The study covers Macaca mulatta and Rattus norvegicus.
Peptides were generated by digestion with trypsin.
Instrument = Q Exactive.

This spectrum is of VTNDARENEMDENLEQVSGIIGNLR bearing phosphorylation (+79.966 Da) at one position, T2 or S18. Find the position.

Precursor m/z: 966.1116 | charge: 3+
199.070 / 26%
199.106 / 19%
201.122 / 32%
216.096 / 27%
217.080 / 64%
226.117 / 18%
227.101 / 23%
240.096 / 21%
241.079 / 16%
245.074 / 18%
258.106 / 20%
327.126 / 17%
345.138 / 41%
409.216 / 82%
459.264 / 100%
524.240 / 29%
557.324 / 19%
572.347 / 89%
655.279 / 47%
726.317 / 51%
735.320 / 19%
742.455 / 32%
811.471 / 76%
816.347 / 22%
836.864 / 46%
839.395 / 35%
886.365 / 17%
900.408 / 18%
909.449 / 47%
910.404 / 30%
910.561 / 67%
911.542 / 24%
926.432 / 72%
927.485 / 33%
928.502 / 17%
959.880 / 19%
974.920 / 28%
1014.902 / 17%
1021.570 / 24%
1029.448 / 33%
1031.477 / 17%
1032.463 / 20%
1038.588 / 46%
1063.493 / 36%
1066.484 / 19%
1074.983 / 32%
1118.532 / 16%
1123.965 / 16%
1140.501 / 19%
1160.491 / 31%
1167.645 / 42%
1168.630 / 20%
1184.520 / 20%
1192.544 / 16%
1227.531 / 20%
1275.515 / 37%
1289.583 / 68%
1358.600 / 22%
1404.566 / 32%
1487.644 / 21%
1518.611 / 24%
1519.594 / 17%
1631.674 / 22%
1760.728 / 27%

For y8 at 909.449, b9 at 1029.448 and b11 at 1275.515, S18 gives a match and placement on T2 gives none. Result: site S18, VTNDARENEMDENLEQVS[Phospho]GIIGNLR.

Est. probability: 0.99
Assignments: 459.264 = y4, 572.347 = y5, 742.455 = y7, 909.449 = y8, 201.122 = b2, 900.408 = b8, 1029.448 = b9, 1160.491 = b10, 1275.515 = b11, 1404.566 = b12, 1518.611 = b13, 1631.674 = b14, 816.347 = b14 2+, 1760.728 = b15, 811.471 = y8-H3PO4, 1038.588 = y10-H3PO4, 1167.645 = y11-H3PO4